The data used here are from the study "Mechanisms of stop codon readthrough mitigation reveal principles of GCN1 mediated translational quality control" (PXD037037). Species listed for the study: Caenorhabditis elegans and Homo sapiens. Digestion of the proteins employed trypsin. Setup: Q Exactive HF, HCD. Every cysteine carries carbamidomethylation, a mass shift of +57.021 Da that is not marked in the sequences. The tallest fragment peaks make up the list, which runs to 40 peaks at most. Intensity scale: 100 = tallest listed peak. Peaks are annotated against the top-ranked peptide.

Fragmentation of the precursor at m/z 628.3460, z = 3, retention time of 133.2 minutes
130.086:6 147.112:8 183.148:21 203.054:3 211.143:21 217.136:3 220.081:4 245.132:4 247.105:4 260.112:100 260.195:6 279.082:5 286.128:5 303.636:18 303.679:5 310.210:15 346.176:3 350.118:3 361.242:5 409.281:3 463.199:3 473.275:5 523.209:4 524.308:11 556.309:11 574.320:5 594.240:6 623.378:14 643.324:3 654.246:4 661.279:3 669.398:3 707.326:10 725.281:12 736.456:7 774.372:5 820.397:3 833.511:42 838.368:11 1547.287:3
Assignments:
147.112: y1
260.195: y2
361.242: y3
524.308: y4
623.378: y5
736.456: y6
833.511: y7
245.132: b2
523.209: b4
654.246: b5
725.281: b6
838.368: b7
130.086: y1-NH3
303.679: y5-NH3++
774.372: b7-CH4SO
217.136: a2
310.210: internal LVP
350.118: internal M[Oxidation]MA
409.281: internal VPLV
463.199: internal M[Oxidation]MAL
473.275: internal PLVY
574.320: internal PLVYT
Top candidate: MLMM[Oxidation]MALLVPLVYTIK
Certainty: low
Runners-up: MLM[Oxidation]MMALLVPLVYTIK, low
Protein: Cytochrome c1, heme protein, mitochondrial (CYC1, P08574); Taxon: Homo sapiens; Precursor neutral mass: 1882.016 Da